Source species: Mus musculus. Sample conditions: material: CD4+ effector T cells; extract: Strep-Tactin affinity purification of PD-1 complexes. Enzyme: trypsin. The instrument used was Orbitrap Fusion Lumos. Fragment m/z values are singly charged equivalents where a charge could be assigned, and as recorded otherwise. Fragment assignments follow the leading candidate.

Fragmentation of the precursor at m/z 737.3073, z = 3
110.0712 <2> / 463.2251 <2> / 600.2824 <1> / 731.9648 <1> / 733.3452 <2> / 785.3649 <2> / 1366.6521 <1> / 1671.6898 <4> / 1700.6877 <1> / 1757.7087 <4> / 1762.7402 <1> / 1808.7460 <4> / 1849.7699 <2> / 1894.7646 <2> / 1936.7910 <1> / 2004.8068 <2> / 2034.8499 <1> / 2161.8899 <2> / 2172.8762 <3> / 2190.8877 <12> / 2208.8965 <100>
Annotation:
mz,ion
110.0712,immonium H
463.2251,y5
600.2824,y6
785.3649,y8
1671.6898,y18
1808.7460,y19
1936.7910,y20
Putative IDs:
  [Carbamidomethyl]-SEQHGSSSGSSSSYGQHGSGSR: 0.20
  SE[Carbamidomethyl]QHGSSSGSSSSYGQHGSGSR: 0.10
  SEQH[Carbamidomethyl]GSSSGSSSSYGQHGSGSR: 0.05
Localization is not certain.